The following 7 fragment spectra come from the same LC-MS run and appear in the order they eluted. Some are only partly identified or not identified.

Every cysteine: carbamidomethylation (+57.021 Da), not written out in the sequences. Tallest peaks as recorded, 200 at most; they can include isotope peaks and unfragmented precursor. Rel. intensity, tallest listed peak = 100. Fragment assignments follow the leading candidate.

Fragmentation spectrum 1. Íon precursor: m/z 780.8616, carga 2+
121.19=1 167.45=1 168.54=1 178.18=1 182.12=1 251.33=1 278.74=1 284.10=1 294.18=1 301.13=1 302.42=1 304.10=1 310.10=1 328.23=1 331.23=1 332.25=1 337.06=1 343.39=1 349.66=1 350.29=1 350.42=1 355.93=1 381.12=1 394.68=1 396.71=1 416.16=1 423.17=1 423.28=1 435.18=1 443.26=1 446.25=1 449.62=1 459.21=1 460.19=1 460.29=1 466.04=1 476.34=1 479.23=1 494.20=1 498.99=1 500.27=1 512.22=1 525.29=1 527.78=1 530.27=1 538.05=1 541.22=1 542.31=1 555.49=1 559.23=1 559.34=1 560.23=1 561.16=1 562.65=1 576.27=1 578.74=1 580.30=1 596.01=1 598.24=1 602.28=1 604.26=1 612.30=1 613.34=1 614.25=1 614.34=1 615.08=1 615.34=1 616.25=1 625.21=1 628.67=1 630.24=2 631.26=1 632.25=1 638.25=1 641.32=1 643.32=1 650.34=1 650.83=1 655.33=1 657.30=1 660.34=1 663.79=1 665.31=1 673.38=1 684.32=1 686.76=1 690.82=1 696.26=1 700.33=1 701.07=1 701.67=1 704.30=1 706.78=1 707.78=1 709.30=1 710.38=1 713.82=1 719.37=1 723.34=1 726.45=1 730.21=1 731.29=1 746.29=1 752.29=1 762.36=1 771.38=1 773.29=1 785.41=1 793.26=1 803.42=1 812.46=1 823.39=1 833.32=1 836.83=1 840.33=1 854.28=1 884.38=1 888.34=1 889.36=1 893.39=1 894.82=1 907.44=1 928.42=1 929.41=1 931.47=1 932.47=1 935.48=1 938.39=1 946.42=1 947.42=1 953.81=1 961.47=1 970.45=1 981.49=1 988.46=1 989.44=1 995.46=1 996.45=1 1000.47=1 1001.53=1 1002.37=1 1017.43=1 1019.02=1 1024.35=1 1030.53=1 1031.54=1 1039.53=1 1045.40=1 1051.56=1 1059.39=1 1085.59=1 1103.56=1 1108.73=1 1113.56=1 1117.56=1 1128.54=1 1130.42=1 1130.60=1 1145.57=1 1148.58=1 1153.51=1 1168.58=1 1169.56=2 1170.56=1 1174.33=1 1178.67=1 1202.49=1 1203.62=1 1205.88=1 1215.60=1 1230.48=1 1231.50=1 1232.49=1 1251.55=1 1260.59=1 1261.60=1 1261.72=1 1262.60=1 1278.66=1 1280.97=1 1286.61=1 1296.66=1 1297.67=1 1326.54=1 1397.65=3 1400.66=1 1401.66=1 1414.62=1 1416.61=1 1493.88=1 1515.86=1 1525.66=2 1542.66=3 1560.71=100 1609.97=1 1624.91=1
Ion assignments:
331.23 → y3 +LAK
559.34 → y5 +VE
673.38 → y6 +N
931.47 → y8 +EE
1030.53 → y9 +V
1145.57 → y10 +D
1260.59 → y11 +D
1397.65 → y12 +H
301.13 → b2 +YH
416.16 → b3 +D
630.24 → b5 +DV
888.34 → b7 +EE
1002.37 → b8 +N
1230.48 → b10 +VE
1414.62 → b12 +LA
542.31 → y5-NH3
785.41 → y7-NH3
1128.54 → y10-NH3
690.82 → y12-NH3^2
1326.54 → b11-NH3
1202.49 → a10
1560.71 → p
932.47 → y8 isotope
1261.60 → y11 isotope
1262.60 → y11 2nd isotope
Top hit: YHDDVEENVELAK
Estimated confidence: highly likely
Runners-up: none close
Molecular formula: C67H101N17O26
Backbone bonds with an ion: 9 of 12
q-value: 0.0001
Precursor neutral mass: 1559.709 Da

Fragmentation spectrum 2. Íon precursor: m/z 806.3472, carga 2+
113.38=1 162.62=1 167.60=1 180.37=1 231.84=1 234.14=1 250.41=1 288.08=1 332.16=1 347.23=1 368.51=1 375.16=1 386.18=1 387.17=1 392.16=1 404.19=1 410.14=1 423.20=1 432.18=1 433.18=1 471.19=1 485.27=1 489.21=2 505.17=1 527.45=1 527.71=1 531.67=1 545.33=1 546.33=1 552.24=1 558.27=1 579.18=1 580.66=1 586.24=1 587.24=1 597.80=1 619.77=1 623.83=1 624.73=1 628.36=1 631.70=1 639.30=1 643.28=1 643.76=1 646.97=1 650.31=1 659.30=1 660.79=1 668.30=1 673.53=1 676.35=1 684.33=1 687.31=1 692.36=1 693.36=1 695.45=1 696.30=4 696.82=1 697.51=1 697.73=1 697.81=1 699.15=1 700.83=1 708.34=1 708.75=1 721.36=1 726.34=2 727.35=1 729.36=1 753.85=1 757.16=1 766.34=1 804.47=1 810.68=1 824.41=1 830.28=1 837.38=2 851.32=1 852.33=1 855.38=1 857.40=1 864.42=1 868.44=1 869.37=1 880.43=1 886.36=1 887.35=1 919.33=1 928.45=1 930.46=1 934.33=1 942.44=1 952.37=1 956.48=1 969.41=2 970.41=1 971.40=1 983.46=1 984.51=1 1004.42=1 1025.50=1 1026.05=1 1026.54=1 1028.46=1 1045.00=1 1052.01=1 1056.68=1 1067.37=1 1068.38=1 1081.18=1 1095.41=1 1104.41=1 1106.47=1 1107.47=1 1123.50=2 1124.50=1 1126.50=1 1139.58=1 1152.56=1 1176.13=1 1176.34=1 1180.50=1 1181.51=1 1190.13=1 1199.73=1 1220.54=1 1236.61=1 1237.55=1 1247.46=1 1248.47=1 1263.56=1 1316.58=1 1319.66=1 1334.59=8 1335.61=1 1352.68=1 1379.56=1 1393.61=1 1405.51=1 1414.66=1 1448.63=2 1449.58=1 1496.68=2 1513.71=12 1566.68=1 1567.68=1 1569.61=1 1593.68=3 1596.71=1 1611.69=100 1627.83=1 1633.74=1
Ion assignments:
234.14 → y2 +SK
347.23 → y3 +I
545.33 → y5 +PT
726.34 → y6 +T(ph)
855.38 → y7 +E
969.41 → y8 +N
1123.50 → y10 +PG
1180.50 → y11 +G
1237.55 → y12 +G
1334.59 → y13 +P
696.30 → y14^2 +G
1448.63 → y15 +G
375.16 → b4
432.18 → b5 +G
489.21 → b6 +G
643.28 → b8 +PG
886.36 → b10 +NE
1067.37 → b11 +T(ph)
628.36 → y6-H3PO4
708.34 → y6-H2O
837.38 → y7-H2O
928.45 → y9-H3PO4
1025.50 → y10-H3PO4
1106.47 → y10-NH3
1139.58 → y12-H3PO4
1236.61 → y13-H3PO4
1316.58 → y13-H2O
659.30 → y13-NH3^2
687.31 → y14-H2O^2
1247.46 → b13-H2O
1611.69 → p
433.18 → b5 isotope
546.33 → y5 isotope
727.35 → y6 isotope
970.41 → y8 isotope
1107.47 → y10-NH3 isotope
1124.50 → y10 isotope
1181.51 → y11 isotope
1248.47 → b13-H2O isotope
Top hit: YGGPGGPGNET(ph)PTISK
Estimated confidence: about even
Runners-up: YGGPGGPGNETPTIS(ph)K (less likely); YGGPGGPGNETPT(ph)ISK (less likely)
Precursor neutral mass: 1610.680 Da

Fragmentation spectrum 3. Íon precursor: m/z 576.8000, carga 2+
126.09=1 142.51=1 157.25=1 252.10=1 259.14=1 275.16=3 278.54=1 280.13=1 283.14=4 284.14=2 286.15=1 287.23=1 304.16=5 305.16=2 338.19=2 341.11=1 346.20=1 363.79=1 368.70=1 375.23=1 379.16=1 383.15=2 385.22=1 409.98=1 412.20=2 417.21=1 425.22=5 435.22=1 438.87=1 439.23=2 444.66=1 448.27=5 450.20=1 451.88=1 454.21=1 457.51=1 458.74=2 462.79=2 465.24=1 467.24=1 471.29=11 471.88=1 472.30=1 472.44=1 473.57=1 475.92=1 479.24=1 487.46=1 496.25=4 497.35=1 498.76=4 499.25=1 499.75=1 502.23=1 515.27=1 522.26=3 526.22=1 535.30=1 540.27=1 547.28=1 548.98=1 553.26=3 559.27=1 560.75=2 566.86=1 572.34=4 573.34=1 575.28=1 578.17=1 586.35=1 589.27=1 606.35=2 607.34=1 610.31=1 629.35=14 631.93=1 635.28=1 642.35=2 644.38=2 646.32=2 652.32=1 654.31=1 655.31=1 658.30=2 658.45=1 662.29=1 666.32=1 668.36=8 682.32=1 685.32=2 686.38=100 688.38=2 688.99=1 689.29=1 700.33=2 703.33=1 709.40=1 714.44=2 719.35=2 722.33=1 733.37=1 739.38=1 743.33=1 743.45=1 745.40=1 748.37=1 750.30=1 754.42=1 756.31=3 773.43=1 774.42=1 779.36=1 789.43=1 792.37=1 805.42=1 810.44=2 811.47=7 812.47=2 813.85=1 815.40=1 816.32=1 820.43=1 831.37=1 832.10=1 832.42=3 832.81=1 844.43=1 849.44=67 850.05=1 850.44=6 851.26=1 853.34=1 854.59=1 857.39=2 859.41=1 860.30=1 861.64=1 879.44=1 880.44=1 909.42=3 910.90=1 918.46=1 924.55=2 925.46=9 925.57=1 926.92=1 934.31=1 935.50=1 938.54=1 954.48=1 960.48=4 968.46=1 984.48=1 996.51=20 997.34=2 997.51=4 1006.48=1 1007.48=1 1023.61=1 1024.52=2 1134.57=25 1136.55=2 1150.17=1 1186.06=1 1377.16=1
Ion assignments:
471.29 → y4
572.34 → y5 +T
629.35 → y6 +G
686.38 → y7 +G
849.44 → y8 +Y
425.22 → y8^2
996.51 → y9 +F
498.76 → y9^2
304.16 → b3 +GVF
779.36 → b8
1006.48 → b10 +VQ
668.36 → y7-H2O
832.42 → y8-NH3
286.15 → b3-H2O
379.16 → YGGT internal
305.16 → b3 isotope
573.34 → y5 isotope
850.44 → y8 isotope
997.51 → y9 isotope
Top hit: GVFYGGTPVQK
Estimated confidence: almost certain
Runners-up: none close
Molecular formula: C54H81N13O15
Backbone bonds with an ion: 8 of 10
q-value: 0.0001
Precursor neutral mass: 1151.585 Da

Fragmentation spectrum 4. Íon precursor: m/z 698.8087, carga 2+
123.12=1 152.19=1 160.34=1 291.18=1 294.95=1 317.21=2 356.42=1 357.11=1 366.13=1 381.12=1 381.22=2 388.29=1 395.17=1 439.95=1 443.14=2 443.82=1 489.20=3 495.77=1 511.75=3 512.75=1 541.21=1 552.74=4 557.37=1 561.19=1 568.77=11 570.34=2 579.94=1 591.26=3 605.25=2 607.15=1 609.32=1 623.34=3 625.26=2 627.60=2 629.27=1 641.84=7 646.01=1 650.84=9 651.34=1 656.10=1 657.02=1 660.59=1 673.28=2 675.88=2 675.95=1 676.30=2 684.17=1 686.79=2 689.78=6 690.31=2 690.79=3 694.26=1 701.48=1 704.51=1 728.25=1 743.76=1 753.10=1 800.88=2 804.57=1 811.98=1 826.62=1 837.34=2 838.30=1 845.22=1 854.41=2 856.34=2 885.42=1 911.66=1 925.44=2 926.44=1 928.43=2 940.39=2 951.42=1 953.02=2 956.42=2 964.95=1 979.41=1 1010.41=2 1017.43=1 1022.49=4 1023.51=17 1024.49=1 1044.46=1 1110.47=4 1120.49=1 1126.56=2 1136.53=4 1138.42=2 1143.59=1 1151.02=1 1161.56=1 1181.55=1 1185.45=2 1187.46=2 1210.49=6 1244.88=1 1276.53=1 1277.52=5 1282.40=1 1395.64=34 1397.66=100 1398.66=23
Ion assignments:
623.34 → y5
854.41 → y7 +CA
925.44 → y8 +A
1022.49 → y9 +P
511.75 → y9^2
1136.53 → y10 +N
568.77 → y10^2
690.31 → p-NH3^2
926.44 → y8 isotope
Top hit: MENPACAEIAYK
Estimated confidence: highly likely
Runners-up: none close
Molecular formula: C59H93N15O20S2
Backbone bonds with an ion: 5 of 11
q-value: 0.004
Precursor neutral mass: 1395.603 Da

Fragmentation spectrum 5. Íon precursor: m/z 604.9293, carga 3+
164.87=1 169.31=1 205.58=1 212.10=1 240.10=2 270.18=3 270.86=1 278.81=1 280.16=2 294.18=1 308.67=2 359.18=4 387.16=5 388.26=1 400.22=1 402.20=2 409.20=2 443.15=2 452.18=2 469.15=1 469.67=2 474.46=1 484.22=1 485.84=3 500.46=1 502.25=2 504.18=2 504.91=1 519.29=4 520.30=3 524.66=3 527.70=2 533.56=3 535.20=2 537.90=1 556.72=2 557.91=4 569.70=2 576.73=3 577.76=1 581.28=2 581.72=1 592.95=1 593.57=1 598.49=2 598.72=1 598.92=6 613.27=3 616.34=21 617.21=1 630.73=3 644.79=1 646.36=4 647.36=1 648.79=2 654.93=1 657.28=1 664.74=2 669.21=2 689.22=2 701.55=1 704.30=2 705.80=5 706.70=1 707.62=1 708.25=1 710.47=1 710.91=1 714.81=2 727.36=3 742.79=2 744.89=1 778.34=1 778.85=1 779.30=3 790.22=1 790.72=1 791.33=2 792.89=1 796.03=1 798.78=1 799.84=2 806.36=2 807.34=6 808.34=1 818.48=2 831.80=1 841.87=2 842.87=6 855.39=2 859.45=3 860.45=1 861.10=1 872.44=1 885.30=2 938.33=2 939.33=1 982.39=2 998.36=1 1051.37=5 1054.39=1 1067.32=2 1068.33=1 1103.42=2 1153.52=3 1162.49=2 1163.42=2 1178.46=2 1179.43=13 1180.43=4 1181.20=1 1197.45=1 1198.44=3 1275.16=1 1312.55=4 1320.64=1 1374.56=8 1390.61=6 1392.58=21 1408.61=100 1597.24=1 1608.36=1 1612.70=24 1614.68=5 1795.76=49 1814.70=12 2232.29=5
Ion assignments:
294.18 → y2 +FK
519.29 → y4 +PQ
616.34 → y5 +P
308.67 → y5^2
1408.61 → y12
778.34 → y13^2 +F
1612.70 → y14 +G
1197.45 → b11
1390.61 → y12-H2O
240.10 → b3-H2O
387.16 → b4-H2O
484.22 → b5-H2O
1051.37 → b10-H2O
1179.43 → b11-H2O
598.92 → p-H2O^3
520.30 → y4 isotope
778.85 → y13^2 isotope
1180.43 → b11-H2O isotope
Top hit: EAGFPSIEANQPPQFK plus an iron(III) ion in place of three protons (+52.911 Da), site not determined
Estimated confidence: about even
Runners-up: none close
Precursor neutral mass: 1811.766 Da

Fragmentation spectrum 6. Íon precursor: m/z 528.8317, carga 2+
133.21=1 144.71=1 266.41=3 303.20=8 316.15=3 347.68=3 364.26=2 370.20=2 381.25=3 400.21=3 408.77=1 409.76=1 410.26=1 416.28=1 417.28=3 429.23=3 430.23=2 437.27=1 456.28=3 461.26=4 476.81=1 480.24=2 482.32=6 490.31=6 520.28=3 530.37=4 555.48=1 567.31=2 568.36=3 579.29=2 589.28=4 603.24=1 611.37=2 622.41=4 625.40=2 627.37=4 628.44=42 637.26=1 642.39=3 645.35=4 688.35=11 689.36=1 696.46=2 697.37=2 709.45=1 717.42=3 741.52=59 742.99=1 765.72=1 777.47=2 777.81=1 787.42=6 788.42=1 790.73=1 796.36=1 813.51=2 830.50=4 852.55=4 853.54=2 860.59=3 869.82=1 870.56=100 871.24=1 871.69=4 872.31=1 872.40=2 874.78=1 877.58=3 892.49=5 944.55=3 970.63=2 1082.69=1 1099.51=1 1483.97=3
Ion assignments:
303.20 → y3 +GVK
416.28 → y4 +I
628.44 → y6 +VI
741.52 → y7 +L
870.56 → y8 +E
316.15 → b3 +SVE
429.23 → b4 +L
852.55 → y8-H2O
853.54 → y8-NH3
Top hit: SVELVIIGVK
Estimated confidence: more likely than not
Runners-up: none close
Precursor neutral mass: 1055.649 Da

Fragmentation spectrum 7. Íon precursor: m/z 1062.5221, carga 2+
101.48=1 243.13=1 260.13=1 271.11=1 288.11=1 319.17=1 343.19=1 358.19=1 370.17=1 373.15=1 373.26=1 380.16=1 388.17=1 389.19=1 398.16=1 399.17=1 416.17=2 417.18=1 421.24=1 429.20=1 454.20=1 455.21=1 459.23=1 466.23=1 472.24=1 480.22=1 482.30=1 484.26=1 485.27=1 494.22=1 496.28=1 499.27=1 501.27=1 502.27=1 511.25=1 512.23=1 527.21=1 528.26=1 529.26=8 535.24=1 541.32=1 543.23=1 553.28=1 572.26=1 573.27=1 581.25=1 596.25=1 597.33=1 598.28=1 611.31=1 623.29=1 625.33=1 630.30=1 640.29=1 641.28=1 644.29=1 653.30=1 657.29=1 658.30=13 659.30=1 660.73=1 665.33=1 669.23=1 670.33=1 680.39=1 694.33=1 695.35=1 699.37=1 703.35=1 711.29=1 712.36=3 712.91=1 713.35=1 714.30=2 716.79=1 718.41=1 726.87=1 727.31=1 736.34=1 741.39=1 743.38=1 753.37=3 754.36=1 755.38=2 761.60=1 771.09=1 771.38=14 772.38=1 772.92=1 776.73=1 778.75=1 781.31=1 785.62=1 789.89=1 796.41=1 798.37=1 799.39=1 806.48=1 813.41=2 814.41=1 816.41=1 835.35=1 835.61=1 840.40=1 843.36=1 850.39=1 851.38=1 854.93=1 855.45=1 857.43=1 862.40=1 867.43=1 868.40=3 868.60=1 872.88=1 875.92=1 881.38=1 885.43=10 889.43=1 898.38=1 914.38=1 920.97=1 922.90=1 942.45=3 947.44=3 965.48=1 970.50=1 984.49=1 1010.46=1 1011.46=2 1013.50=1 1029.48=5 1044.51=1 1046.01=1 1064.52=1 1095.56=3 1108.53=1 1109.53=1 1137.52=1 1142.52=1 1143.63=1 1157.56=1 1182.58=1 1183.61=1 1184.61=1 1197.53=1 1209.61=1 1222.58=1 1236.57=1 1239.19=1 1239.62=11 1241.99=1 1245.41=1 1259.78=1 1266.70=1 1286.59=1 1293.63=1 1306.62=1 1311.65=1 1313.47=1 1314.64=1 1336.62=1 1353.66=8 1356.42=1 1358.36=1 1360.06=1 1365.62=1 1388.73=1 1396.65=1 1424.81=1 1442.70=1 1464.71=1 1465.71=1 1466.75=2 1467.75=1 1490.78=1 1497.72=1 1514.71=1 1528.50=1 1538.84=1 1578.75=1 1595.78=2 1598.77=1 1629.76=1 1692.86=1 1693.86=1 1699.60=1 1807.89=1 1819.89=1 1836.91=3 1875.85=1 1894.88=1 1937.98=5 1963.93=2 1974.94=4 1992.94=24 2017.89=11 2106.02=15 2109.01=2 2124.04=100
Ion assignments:
496.28 → y4
611.31 → y5 +D
712.36 → y6 +T
813.41 → y7 +T
942.45 → y8 +E
1029.48 → y9 +S
1239.62 → y11 +PL
1353.66 → y12 +N
1466.75 → y13 +I
1595.78 → y14 +E
854.93 → y15^2 +I
1836.91 → y16 +Q
1937.98 → y17 +T
416.17 → b4
529.26 → b5 +I
658.30 → b6 +E
771.38 → b7 +I
885.43 → b8 +N
1095.56 → b10 +PL
1182.58 → b11 +S
947.44 → b17^2
1992.94 → b18 +V
1011.46 → y9-H2O
1222.58 → y11-NH3
1336.62 → y12-NH3
1578.75 → y14-NH3
789.89 → y14-NH3^2
1819.89 → y16-NH3
398.16 → b4-H2O
511.25 → b5-H2O
512.23 → b5-NH3
640.29 → b6-H2O
641.28 → b6-NH3
753.37 → b7-H2O
754.36 → b7-NH3
868.40 → b8-NH3
1293.63 → b12-H2O
1875.85 → b17-H2O
1974.94 → b18-H2O
260.13 → a3
501.27 → a5
630.30 → a6
857.43 → a8
2124.04 → p
243.13 → IE internal
472.24 → TQIE internal
480.22 → DHQV internal
528.26 → PLSET internal
417.18 → b4 isotope
502.27 → a5 isotope
659.30 → b6 isotope
772.38 → b7 isotope
814.41 → y7 isotope
1467.75 → y13 isotope
Top hit: DATQIEINPLSETTDHQVL
Estimated confidence: almost certain
Runners-up: none close
Molecular formula: C90H146N24O35
Backbone bonds with an ion: 15 of 18
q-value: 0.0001
Precursor neutral mass: 2123.030 Da

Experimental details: Sample species: Periconia digitata. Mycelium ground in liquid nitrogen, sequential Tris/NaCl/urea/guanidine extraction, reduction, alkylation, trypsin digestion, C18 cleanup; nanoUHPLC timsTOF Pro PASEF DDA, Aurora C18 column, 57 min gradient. Digestion: trypsin. Spectrometer: timsTOF Pro.